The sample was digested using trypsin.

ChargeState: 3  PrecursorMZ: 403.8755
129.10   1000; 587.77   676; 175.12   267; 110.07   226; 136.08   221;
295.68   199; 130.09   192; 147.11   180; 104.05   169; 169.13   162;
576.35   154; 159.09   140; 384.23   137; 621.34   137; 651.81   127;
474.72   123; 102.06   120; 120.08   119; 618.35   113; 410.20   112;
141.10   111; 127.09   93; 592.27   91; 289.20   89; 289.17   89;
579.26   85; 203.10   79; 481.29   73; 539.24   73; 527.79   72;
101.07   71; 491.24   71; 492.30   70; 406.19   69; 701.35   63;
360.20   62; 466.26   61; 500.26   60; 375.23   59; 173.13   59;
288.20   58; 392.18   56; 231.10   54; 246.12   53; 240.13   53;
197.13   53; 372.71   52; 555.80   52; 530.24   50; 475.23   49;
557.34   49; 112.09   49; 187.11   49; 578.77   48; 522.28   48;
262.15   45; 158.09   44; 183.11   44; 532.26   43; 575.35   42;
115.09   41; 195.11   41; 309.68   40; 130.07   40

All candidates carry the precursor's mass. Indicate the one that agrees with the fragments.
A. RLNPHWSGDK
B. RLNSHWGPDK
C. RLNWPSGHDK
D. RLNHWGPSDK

A: RLNPHWSGDK.

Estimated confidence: 99%
Peak labels: {"H immonium": 110.07, "R-NH3 immonium": 112.09, "b2-NH3++": 127.09, "y1-H2O": 129.10, "y1-NH3": 130.09, "y1": 147.11, "W immonium": 159.09, "b5++": 309.68, "b3": 384.23, "y4": 406.19, "b4": 481.29, "b9++": 532.26, "y5": 592.27, "b5": 618.35}